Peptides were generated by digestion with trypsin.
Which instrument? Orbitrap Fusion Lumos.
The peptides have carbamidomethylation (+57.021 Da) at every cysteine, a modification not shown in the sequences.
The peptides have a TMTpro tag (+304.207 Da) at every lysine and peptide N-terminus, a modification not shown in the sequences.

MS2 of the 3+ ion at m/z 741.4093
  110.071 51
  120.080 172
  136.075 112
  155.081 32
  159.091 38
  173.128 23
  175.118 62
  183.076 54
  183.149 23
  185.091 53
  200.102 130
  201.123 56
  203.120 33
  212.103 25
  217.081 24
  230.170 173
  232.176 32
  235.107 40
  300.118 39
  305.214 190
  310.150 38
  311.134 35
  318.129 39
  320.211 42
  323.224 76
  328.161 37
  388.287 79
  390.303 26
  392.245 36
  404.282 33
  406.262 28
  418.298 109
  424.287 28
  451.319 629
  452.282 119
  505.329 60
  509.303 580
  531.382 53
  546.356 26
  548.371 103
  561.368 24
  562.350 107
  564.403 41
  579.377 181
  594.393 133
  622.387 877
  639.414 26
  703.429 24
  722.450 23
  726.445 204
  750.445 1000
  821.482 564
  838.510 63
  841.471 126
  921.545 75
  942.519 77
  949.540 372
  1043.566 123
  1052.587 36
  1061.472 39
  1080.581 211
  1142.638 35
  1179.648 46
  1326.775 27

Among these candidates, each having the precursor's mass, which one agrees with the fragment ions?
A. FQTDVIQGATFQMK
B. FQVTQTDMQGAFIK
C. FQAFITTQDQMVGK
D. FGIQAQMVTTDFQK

Answer: D, FGIQAQMVTTDFQK. Matches (b and y ions) = 2 for A, 3 for B, 2 for C and 15 for D.

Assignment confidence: confident
Peaks accounted for:
* 120.080 = immonium F
* 173.128 = VT-CO internal
* 200.102 = QA internal
* 201.123 = VT internal
* 217.081 = TD internal
* 300.118 = TTD-H2O internal
* 305.214 = cleaved tag
* 318.129 = TTD internal
* 328.161 = QAQ internal
* 424.287 = a1+
* 451.319 = y1+
* 452.282 = b1+
* 509.303 = b2+
* 561.368 = y2-H2O+
* 562.350 = y2-NH3+
* 579.377 = y2+
* 594.393 = a3+
* 622.387 = b3+
* 722.450 = a4+
* 726.445 = y3+
* 750.445 = b4+
* 821.482 = b5+
* 841.471 = y4+
* 921.545 = a6+
* 942.519 = y5+
* 949.540 = b6+
* 1043.566 = y6+
* 1052.587 = a7+
* 1080.581 = b7+
* 1142.638 = y7+
* 1179.648 = b8+